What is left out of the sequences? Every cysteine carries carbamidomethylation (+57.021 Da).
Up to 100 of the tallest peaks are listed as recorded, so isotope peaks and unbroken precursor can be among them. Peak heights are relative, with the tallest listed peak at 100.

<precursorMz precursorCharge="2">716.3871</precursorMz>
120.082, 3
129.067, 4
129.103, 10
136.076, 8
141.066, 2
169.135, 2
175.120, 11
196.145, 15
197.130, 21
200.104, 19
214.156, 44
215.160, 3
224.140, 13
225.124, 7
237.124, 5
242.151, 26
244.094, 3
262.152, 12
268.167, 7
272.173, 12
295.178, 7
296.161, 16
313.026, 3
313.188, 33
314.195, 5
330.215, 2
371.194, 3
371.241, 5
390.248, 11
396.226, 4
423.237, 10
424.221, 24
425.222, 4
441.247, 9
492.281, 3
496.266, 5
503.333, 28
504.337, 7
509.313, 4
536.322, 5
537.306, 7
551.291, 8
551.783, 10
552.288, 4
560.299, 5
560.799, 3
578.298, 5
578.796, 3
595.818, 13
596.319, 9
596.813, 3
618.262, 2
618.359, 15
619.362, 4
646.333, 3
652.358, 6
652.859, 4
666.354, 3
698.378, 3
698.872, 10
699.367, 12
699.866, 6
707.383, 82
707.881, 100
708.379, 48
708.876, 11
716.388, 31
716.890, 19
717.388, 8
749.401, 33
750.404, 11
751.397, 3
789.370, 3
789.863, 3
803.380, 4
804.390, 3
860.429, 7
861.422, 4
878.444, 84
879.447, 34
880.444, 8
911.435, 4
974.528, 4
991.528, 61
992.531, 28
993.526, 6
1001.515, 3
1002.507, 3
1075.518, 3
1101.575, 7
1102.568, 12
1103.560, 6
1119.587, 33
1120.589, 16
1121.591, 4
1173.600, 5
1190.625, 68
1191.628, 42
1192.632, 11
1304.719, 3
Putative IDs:
1) QLAQIEMDLKSR	confident
Elemental formula: C60H106N18O20S; Calculated monoisotopic mass: 1430.7551 Da; Precursor mass error: +3.1 ppm; Intensity explained: 85%; Backbone bonds with an ion: 11 of 11; From protein: V-type proton ATPase subunit C 2 (ATP6V1C2, Q8NEY4); Protein positions: 127-138; Organism: Homo sapiens; Order not fixed by the main ion series: none
Fragment matches: y1 (175.120); int(AQ) (200.104); a2 (214.156); a2 M+1 (215.160); b2-H2O (224.140); b2-NH3 (225.124); b2 (242.151); y2 (262.152); b3-H2O (295.178); b3-NH3 (296.161); b3 (313.188); b3 M+1 (314.195); int(QIE) (371.194); y3 (390.248); b4-H2O (423.237); b4-NH3 (424.221); b4-NH3 M+1 (425.222); b4 (441.247); y8²⁺ (496.266); y4 (503.333); y4 M+1 (504.337); b5-H2O (536.322); b5-NH3 (537.306); y9-H2O²⁺ (551.291); y9-NH3²⁺ (551.783); y9-NH3²⁺ M+1 (552.288); y9²⁺ (560.299); y9²⁺ M+1 (560.799); y10²⁺ (595.818); y10²⁺ M+1 (596.319); y5 (618.359); y5 M+1 (619.362); y11²⁺ (652.358); y11²⁺ M+1 (652.859); b6-NH3 (666.354); precursor-H2O²⁺ (707.383); precursor-NH3²⁺ (707.881); precursor-NH3²⁺ M+1 (708.379); precursor-NH3²⁺ M+2 (708.876); precursor²⁺ (716.388); precursor²⁺ M+1 (716.890); precursor²⁺ M+2 (717.388); y6 (749.401); y6 M+1 (750.404); y7-H2O (860.429); y7 (878.444); y7 M+1 (879.447); y7 M+2 (880.444); b8-H2O (911.435); y8 (991.528); y8 M+1 (992.531); y8 M+2 (993.526); y9-H2O (1101.575); y9-NH3 (1102.568); y9 (1119.587); y9 M+1 (1120.589); y9 M+2 (1121.591); y10-NH3 (1173.600); y10 (1190.625); y10 M+1 (1191.628); y10 M+2 (1192.632)

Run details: The sample material stems from Homo sapiens. The peptides come from proteins digested with trypsin. Spectra were acquired by HCD fragmentation.